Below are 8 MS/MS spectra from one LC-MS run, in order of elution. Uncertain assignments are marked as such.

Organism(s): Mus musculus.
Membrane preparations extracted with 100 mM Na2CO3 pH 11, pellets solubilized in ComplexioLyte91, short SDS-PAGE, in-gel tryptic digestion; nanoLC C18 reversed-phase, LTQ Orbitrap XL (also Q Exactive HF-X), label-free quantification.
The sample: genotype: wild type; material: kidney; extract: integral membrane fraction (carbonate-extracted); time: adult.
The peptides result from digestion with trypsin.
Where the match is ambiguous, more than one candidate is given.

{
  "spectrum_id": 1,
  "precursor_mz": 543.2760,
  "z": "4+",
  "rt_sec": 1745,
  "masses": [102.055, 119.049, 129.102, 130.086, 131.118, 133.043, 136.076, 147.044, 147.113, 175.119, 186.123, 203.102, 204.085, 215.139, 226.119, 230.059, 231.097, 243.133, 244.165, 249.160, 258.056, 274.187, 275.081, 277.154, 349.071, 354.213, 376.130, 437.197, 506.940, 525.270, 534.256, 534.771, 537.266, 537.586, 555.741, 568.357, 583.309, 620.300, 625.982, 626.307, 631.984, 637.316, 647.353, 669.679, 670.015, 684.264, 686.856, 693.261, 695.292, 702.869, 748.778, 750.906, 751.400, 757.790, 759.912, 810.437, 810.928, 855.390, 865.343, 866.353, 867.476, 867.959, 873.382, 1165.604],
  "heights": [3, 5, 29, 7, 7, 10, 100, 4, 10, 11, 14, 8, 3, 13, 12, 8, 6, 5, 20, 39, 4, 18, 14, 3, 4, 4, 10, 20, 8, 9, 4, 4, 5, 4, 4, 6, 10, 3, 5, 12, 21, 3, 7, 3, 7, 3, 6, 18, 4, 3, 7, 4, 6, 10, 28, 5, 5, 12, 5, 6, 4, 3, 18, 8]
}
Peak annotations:
- 147.113: y1 +K
- 568.357: y4 +H(+57.02)KV
- 1165.604: y9
- 583.309: y9++
- 647.353: y10++ +K
- 759.912: y12++ +PQ
- 506.940: y12+++
- 810.437: y13++ +T
- 631.984: y15+++ +C(+57.02)N
- 669.679: y16+++ +L
- 277.154: b2 +YL
- 129.102: y1-H2O
- 130.086: y1-NH3
- 702.869: y11-NH3++
- 750.906: y12-H2O++
- 751.400: y12-NH3++
- 249.160: a2
- 226.119: internal PQ
- 275.081: internal C(+57.02)N
- 354.213: internal PQK
- 376.130: internal C(+57.02)NT
- 133.043: imm. C(cam)
- 136.076: imm. Y
- 670.015: y16+++ 13C
Match: YLC(+57.02)NTPQKPNDRDH(+57.02)KVK
Match probability: 0.40
Runners-up: YLC(+57.02)NTPQKPNDRDHK(+57.02)VK [0.30]
These differ only in where the modification sits.
Observed mass: 2169.075 Da

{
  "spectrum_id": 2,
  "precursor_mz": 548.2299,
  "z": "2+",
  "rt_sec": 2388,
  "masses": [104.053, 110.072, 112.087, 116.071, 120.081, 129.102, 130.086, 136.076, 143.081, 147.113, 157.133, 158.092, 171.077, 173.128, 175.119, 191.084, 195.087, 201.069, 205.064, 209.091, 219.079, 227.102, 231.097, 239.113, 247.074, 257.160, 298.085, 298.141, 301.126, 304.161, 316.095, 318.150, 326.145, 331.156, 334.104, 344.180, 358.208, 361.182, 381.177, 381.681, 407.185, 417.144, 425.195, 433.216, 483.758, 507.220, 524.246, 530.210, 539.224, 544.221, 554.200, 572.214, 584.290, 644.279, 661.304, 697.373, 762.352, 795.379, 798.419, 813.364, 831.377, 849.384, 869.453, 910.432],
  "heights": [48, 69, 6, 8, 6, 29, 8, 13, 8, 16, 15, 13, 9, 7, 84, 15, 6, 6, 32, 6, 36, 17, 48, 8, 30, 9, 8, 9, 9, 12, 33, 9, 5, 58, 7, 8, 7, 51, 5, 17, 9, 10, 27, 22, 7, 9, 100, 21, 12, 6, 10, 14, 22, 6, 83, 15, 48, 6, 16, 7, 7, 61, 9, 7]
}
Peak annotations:
- 175.119: y1 +R
- 304.161: y2 +E
- 361.182: y3 +G
- 524.246: y4 +Y
- 661.304: y5 +H
- 331.156: y5++
- 762.352: y6 +T
- 381.681: y6++
- 849.384: y7 +S
- 425.195: y7++
- 247.074: b2 +(+27.99)-SM
- 334.104: b3 +S
- 572.214: b5 +TH
- 158.092: y1-NH3
- 507.220: y4-NH3
- 644.279: y5-NH3
- 831.377: y7-H2O
- 316.095: b3-H2O
- 417.144: b4-H2O
- 554.200: b5-H2O
- 219.079: a2
- 544.221: a5
- 539.224: precursor-H2O++
- 239.113: internal TH
- 326.145: internal STH
- 104.053: imm. M
- 110.072: imm. H
- 112.087: imm. R-NH3
- 136.076: imm. Y
Match: (+27.99)-SMSTHYGER
Match probability: 0.90
Calculated mass: 1094.4451 Da
Precursor mass error: +0.1 ppm
Explained intensity: 67%
Observed mass: 1094.445 Da

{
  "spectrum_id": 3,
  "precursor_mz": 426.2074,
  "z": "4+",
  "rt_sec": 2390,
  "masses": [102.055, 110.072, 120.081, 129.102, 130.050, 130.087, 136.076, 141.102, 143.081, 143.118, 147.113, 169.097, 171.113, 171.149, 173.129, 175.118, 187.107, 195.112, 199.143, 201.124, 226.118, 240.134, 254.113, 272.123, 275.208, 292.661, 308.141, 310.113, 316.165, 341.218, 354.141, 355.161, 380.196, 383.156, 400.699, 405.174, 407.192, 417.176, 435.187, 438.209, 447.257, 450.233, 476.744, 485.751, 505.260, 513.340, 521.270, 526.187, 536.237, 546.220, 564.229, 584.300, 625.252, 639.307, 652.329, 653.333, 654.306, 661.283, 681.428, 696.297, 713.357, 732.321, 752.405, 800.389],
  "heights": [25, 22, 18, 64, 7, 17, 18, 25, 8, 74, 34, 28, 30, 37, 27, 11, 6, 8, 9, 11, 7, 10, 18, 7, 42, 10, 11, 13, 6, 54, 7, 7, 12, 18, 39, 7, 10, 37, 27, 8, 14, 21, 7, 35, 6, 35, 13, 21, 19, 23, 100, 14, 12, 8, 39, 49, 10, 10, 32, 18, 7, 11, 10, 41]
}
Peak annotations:
- 147.113: y1 +K
- 275.208: y2 +K
- 447.257: y4 +GD
- 292.661: y5++ +H
- 713.357: y6 +E
- 800.389: y7 +S
- 400.699: y7++
- 450.233: y8++ +V
- 485.751: y9++ +A
- 521.270: y10++ +A
- 380.196: y11+++ +P
- 272.123: b2 +(+27.99)-DK
- 435.187: b3 +Y
- 564.229: b4 +E
- 661.283: b5 +P
- 732.321: b6 +A
- 129.102: y1-H2O
- 130.087: y1-NH3
- 187.107: y3-NH3++
- 476.744: y9-H2O++
- 254.113: b2-H2O
- 417.176: b3-H2O
- 546.220: b4-H2O
- 407.192: a3
- 536.237: a4
- 141.102: internal PA-CO
- 143.081: internal AA
- 143.118: internal AV-CO
- 169.097: internal PA
- 171.113: internal AV
- 240.134: internal PAA
- 310.113: internal HGD
- 354.141: internal SEH
- 438.209: internal HGDK
- 102.055: imm. E
- 110.072: imm. H
- 136.076: imm. Y
Match: (+27.99)-DKYEPAAVSEHGDKK
Match probability: 0.75
Observed mass: 1700.800 Da

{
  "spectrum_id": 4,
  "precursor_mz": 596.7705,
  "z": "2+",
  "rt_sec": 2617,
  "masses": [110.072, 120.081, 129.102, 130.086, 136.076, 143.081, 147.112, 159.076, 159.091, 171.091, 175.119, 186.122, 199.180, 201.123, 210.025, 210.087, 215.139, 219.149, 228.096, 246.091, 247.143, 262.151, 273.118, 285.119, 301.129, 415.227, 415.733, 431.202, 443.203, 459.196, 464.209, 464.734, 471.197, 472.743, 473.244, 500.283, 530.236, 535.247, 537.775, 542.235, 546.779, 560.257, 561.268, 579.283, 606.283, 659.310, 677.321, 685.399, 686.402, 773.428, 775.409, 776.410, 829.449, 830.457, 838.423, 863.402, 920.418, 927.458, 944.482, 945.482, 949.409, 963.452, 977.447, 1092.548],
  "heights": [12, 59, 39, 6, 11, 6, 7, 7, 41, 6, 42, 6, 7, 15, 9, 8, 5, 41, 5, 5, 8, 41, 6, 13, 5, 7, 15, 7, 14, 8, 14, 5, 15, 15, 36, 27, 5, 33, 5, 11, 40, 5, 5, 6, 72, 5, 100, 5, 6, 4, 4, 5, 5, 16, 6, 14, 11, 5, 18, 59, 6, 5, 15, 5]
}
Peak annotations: no ion series assigned
Match: unidentified
Observed mass: 1191.526 Da

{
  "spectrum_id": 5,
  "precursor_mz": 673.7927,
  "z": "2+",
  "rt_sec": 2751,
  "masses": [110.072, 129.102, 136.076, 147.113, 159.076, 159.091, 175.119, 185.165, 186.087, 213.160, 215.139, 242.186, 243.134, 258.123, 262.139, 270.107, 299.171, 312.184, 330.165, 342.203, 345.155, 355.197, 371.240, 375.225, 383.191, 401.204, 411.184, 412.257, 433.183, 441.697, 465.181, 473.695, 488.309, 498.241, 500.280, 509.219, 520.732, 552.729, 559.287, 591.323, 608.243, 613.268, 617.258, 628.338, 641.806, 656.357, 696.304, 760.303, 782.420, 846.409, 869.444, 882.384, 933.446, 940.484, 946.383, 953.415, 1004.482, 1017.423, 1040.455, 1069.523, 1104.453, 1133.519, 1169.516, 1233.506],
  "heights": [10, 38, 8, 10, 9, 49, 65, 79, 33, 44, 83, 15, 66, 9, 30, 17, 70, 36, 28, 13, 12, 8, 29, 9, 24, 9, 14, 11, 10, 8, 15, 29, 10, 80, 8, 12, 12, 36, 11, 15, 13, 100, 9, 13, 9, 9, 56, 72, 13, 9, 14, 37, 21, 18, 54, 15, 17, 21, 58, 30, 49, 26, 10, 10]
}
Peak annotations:
- 175.119: y1 +R
- 498.241: y4 +GEH
- 613.268: y5 +N(+0.98)
- 760.303: y6 +M(+15.99)
- 946.383: y7 +W
- 473.695: y7++
- 1017.423: y8 +A
- 1104.453: y9 +S
- 552.729: y9++
- 243.134: b2 +IE
- 330.165: b3 +S
- 401.204: b4 +A
- 696.304: y6-CH4SO
- 882.384: y7-CH4SO
- 441.697: y7-CH4SO++
- 465.181: y7-NH3++
- 953.415: y8-CH4SO
- 1040.455: y9-CH4SO
- 520.732: y9-CH4SO++
- 608.243: y10-H2O++
- 383.191: b4-H2O
- 215.139: a2
- 159.076: internal SA
- 258.123: internal AW
- 345.155: internal SAW
- 110.072: imm. H
- 159.091: imm. W
Match: IESAWM(+15.99)N(+0.98)GEHR
Match probability: 0.98
Calculated mass: 1345.5721 Da
Precursor mass error: -0.9 ppm
Explained intensity: 58%
Observed mass: 1345.571 Da

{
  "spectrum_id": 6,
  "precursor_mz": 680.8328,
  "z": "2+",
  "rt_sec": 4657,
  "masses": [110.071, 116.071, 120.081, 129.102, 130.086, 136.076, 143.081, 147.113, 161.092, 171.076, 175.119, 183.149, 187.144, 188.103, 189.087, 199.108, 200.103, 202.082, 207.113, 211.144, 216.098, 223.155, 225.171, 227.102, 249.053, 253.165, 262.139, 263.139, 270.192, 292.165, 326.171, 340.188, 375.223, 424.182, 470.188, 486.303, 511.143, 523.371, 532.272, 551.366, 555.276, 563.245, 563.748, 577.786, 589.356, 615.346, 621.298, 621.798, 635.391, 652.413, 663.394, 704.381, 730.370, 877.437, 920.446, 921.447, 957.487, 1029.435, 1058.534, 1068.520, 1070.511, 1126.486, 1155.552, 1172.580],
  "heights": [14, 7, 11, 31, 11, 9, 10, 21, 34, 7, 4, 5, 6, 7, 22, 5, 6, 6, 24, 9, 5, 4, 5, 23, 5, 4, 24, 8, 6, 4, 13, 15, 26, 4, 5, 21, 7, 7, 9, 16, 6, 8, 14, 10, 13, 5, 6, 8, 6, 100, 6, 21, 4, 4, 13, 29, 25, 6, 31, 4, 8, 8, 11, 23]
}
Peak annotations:
- 147.113: y1 +K
- 262.139: y2 +D
- 375.223: y3 +L
- 589.356: y5 +TI
- 704.381: y6 +D
- 957.487: y9 +N(-17.03)GV
- 1058.534: y10 +T
- 1172.580: y11 +N
- 189.087: b2 +TS
- 129.102: y1-H2O
- 130.086: y1-NH3
- 1155.552: y11-NH3
- 577.786: y11-H2O++
- 621.298: y12-H2O++
- 621.798: y12-NH3++
- 171.076: b2-H2O
- 161.092: a2
Match: TSNTN(-17.03)GVDTILDK
Match probability: 0.70
Observed mass: 1359.651 Da

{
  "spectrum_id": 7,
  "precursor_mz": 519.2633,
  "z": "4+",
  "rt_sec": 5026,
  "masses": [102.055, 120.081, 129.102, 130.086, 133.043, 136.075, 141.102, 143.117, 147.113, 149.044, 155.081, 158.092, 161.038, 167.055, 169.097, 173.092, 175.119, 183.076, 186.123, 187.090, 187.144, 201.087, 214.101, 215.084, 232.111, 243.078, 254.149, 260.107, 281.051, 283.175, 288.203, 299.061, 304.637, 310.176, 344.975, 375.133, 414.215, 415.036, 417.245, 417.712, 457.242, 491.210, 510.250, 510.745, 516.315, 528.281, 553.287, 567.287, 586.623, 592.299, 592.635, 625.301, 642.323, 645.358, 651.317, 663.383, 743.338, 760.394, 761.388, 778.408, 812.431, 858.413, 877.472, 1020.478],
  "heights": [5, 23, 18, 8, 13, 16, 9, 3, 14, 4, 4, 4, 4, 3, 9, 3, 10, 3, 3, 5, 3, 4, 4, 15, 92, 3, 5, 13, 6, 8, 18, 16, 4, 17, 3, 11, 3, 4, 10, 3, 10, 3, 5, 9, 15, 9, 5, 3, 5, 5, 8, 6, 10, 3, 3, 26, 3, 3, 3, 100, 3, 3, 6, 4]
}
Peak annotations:
- 147.113: y1 +K
- 310.176: y2 +Y
- 457.242: y3 +F
- 528.281: y4 +A
- 642.323: y5 +N
- 812.431: y7 +GL
- 592.299: y14+++
- 201.087: b2 +EA
- 567.287: b9++
- 129.102: y1-H2O
- 130.086: y1-NH3
- 625.301: y5-NH3
- 183.076: b2-H2O
- 858.413: b7-H2O
- 651.317: b11-H2O++
- 102.055: a1
- 173.092: a2
- 414.215: internal PK(+57.02)M
- 120.081: imm. F
- 136.075: imm. Y
- 592.635: y14+++ 13C
Match: EAVPK(+57.02)MYKEEGLNAFYK
Match probability: 0.50
Runners-up: EAVPKMYK(+57.02)EEGLNAFYK [0.10]
These differ only in where the modification sits.
Observed mass: 2073.024 Da

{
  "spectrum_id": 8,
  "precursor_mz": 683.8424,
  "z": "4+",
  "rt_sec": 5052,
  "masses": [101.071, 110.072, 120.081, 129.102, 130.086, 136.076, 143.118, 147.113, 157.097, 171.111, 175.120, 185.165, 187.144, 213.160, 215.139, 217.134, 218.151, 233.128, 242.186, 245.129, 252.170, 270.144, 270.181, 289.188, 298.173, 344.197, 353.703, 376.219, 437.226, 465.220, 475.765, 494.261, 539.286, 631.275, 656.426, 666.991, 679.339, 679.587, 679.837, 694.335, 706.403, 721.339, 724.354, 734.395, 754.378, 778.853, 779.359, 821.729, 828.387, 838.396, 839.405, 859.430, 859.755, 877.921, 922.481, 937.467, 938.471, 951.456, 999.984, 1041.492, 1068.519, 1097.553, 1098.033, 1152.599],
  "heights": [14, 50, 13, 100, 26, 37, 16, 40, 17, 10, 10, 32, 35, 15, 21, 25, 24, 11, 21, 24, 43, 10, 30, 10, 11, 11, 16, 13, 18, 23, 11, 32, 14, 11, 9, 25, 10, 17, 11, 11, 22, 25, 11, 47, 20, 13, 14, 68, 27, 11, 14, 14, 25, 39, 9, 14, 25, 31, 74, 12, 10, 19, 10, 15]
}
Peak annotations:
- 147.113: y1 +K
- 218.151: y2 +A
- 289.188: y3 +A
- 376.219: y4 +S
- 539.286: y5 +Y
- 270.144: y5++
- 721.339: y12++
- 778.853: y13++ +D
- 828.387: y14++ +V
- 877.921: y15++ +V
- 951.456: y16++ +F
- 999.984: y17++ +P
- 666.991: y17+++
- 1068.519: y18++ +H
- 821.729: y22+++
- 859.430: y23+++ +L
- 157.097: b1 +(+27.99)-K
- 270.181: b2 +L
- 734.395: b7
- 694.335: b18+++
- 130.086: y1-NH3
- 252.170: b2-H2O
- 129.102: a1
- 242.186: a2
- 706.403: a7
- 679.339: precursor-H2O++++
- 679.587: precursor-NH3++++
- 143.118: internal LG-CO
- 171.111: internal LG
- 217.134: internal PF-CO
- 245.129: internal PF
- 344.197: internal PFV
- 101.071: imm. Q
- 110.072: imm. H
- 120.081: imm. F
- 136.076: imm. Y
- 679.837: precursor-NH3++++ 13C
- 779.359: y13++ 13C
Match: (+27.99)-KLGAQAHPFVVDC(+57.02)SQREEIYSAAK
Match probability: 0.60
Runners-up: K(+27.99)LGAQAHPFVVDC(+57.02)SQREEIYSAAK [0.20]
These differ only in where the modification sits.
Observed mass: 2731.340 Da